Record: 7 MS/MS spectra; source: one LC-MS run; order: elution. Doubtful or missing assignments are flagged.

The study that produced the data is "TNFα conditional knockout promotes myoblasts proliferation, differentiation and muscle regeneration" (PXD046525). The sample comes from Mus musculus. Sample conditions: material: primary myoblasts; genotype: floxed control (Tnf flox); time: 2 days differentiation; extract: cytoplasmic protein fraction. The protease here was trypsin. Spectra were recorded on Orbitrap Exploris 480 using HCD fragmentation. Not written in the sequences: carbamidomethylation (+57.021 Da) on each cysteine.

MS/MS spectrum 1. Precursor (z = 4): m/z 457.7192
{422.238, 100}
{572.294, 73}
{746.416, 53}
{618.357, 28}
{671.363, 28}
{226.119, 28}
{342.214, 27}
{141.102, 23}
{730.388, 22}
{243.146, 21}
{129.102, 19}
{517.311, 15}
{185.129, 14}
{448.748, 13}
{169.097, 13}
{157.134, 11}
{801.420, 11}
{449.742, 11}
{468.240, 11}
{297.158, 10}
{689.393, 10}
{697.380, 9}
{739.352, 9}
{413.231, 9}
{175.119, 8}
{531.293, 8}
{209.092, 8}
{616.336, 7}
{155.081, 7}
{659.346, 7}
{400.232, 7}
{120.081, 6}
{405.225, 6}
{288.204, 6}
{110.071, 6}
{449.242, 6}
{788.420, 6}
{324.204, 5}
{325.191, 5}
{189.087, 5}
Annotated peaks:
110.071  imm. H
175.119  y1
400.232  y3
468.240  y8++
739.352  y6
First choice: WATHGEPNPVN[+0.9840]SHPQR
Conf.: 0.45

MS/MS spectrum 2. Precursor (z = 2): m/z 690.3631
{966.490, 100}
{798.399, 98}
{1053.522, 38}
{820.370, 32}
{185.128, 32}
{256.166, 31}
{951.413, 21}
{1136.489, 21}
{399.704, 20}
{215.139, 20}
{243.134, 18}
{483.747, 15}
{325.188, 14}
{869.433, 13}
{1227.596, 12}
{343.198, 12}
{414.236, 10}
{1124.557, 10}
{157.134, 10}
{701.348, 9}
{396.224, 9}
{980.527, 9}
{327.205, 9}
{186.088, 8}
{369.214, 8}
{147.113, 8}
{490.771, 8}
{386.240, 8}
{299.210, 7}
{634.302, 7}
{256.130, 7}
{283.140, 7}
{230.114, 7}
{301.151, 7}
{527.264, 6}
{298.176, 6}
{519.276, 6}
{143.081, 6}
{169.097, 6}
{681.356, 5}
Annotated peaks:
143.081  AA internal
147.113  y1
157.134  a2
169.097  PA internal
185.128  b2
230.114  AAS internal
256.130  ASP internal
256.166  b3
299.210  a4
301.151  AAAS internal
327.205  b4
386.240  a5
396.224  b5-H2O
399.704  y7++
414.236  b5
483.747  y9++
527.264  y10++
681.356  precursor-H2O++
701.348  y6
798.399  y7
869.433  y8
966.490  y9
1053.522  y10
1124.557  y11
First choice: LAAASPAPPEAQEK
Conf.: 0.99
Calculated monoisotopic mass: 1378.7092 Da
Error: +1.7 ppm
Organism: Mus musculus
Specificity: one end was not made by the enzyme

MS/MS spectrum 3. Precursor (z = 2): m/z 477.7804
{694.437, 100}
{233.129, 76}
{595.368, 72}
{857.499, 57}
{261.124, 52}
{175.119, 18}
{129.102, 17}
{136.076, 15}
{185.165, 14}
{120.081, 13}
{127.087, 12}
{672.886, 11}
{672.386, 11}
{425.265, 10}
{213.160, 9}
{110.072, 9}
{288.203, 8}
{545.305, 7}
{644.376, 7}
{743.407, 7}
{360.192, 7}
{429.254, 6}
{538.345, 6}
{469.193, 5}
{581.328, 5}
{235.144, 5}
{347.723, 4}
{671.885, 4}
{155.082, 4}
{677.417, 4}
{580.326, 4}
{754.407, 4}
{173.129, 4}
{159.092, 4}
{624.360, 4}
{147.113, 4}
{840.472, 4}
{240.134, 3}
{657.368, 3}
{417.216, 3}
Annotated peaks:
110.072  imm. H
136.076  imm. Y
175.119  y1
233.129  a2
261.124  b2
288.203  y2
347.723  y6++
360.192  b3
417.216  b4
425.265  y3
429.254  y7++
538.345  y4
595.368  y5
677.417  y6-NH3
694.437  y6
840.472  y7-NH3
857.499  y7
First choice: PYVGIHLR
Conf.: 0.99
Calculated monoisotopic mass: 953.5447 Da
Error: +1.6 ppm
Organism: Mus musculus

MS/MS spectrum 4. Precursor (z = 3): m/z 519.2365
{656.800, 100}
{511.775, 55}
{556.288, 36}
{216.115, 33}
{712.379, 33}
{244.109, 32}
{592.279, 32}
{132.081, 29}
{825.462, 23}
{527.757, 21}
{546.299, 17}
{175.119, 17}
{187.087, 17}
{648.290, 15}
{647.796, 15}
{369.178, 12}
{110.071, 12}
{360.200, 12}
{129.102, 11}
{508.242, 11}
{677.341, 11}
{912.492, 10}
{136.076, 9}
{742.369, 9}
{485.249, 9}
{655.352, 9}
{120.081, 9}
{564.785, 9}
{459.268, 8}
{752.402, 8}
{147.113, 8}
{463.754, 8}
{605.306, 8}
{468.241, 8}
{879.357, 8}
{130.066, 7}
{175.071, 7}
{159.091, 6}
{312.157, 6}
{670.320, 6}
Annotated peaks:
159.091  imm. W
175.119  y1
216.115  a2
244.109  b2
360.200  y3
459.268  y4
546.299  y5
592.279  y11++
647.796  y12-H2O++
648.290  y12-NH3++
656.800  y12++
677.341  y6
879.357  b8
First choice: GWEEGVAQMSVGQR with a sodium ion in place of a proton (+21.982 Da) (unlocalised)
Conf.: 0.90
Organism: Mus musculus

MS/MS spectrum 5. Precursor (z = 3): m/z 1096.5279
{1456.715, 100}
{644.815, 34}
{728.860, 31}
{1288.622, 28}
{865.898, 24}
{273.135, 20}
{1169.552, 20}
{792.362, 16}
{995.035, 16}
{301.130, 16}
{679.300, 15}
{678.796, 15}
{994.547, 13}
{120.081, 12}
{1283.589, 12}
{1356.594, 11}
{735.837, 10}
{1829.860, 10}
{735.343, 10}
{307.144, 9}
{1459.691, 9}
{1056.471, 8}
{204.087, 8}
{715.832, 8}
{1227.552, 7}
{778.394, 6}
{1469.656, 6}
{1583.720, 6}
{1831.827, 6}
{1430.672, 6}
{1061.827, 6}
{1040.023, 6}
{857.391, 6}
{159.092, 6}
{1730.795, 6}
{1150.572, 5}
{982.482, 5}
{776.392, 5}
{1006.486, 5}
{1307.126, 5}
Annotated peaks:
120.081  imm. F
159.092  imm. W
273.135  a2
301.130  b2
307.144  y2
644.815  y11++
678.796  b11++
679.300  b11++ iso1
728.860  y13++
735.343  b12++
776.392  y6
778.394  y14++
792.362  b13++
857.391  b14-NH3++
865.898  b14++
1006.486  y8
1227.552  b10
1288.622  y11
1307.126  y23-NH3++
1356.594  b11
1456.715  y13
1469.656  b12
1583.720  b13
1730.795  b14
1829.860  b15
First choice: NWPEEHYATVELNFVPAPGQTELQLDCK picked at isotope +2
Conf.: 0.90
Calculated monoisotopic mass: 3284.5448 Da
Organism: Mus musculus

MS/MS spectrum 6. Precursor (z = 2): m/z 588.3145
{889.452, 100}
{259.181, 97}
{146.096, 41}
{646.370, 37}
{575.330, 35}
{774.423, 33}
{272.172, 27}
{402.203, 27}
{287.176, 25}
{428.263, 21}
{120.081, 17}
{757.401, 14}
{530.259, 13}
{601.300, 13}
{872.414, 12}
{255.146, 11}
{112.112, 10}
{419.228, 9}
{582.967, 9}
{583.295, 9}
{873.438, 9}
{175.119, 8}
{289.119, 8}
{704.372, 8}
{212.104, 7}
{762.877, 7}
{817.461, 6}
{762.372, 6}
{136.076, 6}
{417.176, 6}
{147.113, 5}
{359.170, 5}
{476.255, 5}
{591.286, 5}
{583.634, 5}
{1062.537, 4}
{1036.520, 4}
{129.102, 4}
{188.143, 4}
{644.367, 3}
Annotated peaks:
112.112  a1
120.081  imm. F
175.119  y1
255.146  y2-NH3
259.181  a2
272.172  y2
287.176  b2
402.203  b3
428.263  y4
530.259  b4
575.330  y5
583.295  b5-H2O
601.300  b5
646.370  y6
757.401  y7-NH3
774.423  y7
889.452  y8
1036.520  y9
First choice: [+26.0157]-LFDQAFGVPR
Conf.: 0.85
Calculated monoisotopic mass: 1174.6135 Da
Error: +0.8 ppm
Organism: Mus musculus

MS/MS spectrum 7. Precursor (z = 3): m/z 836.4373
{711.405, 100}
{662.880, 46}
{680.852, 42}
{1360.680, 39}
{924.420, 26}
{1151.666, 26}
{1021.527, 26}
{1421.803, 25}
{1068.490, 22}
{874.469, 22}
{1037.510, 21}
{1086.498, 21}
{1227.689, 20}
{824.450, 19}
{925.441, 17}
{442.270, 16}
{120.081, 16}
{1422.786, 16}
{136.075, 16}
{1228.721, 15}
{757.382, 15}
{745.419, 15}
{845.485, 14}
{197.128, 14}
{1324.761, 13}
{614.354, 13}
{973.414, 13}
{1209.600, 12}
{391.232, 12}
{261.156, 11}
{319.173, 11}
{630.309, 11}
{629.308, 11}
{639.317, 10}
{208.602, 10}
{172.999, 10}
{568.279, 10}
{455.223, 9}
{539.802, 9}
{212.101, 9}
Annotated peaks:
261.156  y2
391.232  PPPV internal
442.270  VLTQ internal
614.354  y11++
662.880  y12++
711.405  y13++
973.414  b10
1068.490  b11-H2O
1086.498  b11
1227.689  y11
1324.761  y12
1421.803  y13
First choice: GLEATN[+0.9840]GEEALPPPVSVLTQELNK
Conf.: 0.90
Calculated monoisotopic mass: 2506.2803 Da
Error: +3.9 ppm
Organism: Mus musculus